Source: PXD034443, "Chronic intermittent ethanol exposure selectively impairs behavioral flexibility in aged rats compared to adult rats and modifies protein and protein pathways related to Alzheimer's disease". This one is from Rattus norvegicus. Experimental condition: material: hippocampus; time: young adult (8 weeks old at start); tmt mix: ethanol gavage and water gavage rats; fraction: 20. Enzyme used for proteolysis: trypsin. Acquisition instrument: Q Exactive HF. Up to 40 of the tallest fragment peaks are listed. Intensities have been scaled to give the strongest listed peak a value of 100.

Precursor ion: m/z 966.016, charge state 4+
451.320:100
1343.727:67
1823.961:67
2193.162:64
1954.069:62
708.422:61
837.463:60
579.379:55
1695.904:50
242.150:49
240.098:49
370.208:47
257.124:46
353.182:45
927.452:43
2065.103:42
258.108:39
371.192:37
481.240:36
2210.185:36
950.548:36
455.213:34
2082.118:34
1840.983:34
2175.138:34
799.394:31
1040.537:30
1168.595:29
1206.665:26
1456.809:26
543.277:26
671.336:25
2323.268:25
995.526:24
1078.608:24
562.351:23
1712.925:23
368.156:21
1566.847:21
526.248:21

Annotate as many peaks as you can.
[(451.32, "y1"), (579.38, "y2"), (708.42, "y3"), (837.46, "y4"), (950.55, "y5"), (1078.61, "y6"), (1206.67, "y7"), (1343.73, "y8"), (1456.81, "y9"), (1712.93, "y11"), (1840.98, "y12"), (1954.07, "y13"), (2082.12, "y14"), (2210.19, "y15"), (2323.27, "y16"), (258.11, "b2"), (543.28, "b5"), (671.34, "b6"), (799.39, "b7"), (927.45, "b8"), (1040.54, "b9"), (1168.60, "b10"), (562.35, "y2-NH3"), (1566.85, "y10-H2O"), (1695.90, "y11-NH3"), (1823.96, "y12-NH3"), (2065.10, "y14-NH3"), (2193.16, "y15-NH3"), (240.10, "b2-H2O"), (455.21, "b4-NH3"), (526.25, "b5-NH3"), (242.15, "internal QL"), (257.12, "internal QQ"), (353.18, "internal QLE-H2O"), (370.21, "internal QQL"), (371.19, "internal QLE")]

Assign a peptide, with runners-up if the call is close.
QETLAQQQLQLEQIQQLQQQLHQQLEEQK[+304.2071], probability 98%

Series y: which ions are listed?
y1, y2, y3, y4, y5, y6, y7, y8, y9, y11, y12, y13, y14, y15 and y16.

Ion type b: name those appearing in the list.
b2, b5, b6, b7, b8, b9 and b10.

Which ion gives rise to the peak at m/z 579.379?
m/z 579.379 is assigned as y2, that is, the last 2 residues (QK), charge 1+.

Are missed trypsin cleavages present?
None were missed.